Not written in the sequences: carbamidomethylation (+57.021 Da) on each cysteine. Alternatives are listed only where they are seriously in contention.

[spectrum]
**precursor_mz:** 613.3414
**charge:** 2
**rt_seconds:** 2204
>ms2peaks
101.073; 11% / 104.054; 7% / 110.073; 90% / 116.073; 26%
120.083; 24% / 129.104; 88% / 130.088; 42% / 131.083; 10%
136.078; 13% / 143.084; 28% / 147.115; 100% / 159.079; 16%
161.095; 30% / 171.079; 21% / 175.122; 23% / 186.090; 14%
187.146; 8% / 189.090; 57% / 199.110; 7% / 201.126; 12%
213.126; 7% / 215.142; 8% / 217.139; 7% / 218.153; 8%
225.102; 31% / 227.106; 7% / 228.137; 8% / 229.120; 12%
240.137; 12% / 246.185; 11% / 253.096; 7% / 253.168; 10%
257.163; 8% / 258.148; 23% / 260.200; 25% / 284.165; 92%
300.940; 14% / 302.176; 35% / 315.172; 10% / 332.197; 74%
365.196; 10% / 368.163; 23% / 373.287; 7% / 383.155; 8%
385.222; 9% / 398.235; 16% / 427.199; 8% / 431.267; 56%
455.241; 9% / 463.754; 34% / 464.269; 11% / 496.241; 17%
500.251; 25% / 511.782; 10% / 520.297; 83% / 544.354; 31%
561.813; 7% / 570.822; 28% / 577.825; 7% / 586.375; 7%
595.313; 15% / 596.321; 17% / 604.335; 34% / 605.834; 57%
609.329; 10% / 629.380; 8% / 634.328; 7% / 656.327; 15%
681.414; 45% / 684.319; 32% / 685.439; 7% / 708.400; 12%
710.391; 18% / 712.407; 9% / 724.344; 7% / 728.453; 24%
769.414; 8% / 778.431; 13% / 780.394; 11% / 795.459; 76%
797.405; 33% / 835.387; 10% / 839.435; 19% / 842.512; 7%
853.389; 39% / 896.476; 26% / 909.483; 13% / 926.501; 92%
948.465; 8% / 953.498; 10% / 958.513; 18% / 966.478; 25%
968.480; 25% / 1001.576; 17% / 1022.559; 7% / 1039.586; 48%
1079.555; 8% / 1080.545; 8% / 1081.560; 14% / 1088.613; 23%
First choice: HSGNNTLEIIK (0.99)
Theoretical neutral mass: 1224.6463 Da; Precursor mass error: +17.9 ppm; Neutral mass: 1224.668 Da; Order not shown by the fragments: G3-L7
Peak assignments: {"y1": 147.12, "y2": 260.20, "y3": 373.29, "y9": 1001.58, "y10": 1088.61, "b2": 225.10, "b7": 724.34, "b8": 853.39, "b8++": 427.20, "b9": 966.48, "b10": 1079.56, "y1-H2O": 129.10, "y1-NH3": 130.09, "y8-NH3++": 464.27, "b8-H2O": 835.39, "b9-H2O": 948.47, "parent-H2O++": 604.34, "imm(H)": 110.07}
Apparently also in the isolation window: STLMNHIVGQK/2 at m/z 614.34, with b2 189.09, b3 302.18, y3 332.20, y4 431.27, y5 544.35, y6 681.41, b6 684.32, y7 795.46, b7 797.41, b8 896.48, y8 926.50, b9 953.50, y9 1039.59, b10 1081.56

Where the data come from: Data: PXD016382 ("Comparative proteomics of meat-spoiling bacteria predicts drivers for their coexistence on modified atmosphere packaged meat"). The protease used was trypsin. Data were collected with HCD fragmentation on Q Exactive HF-X.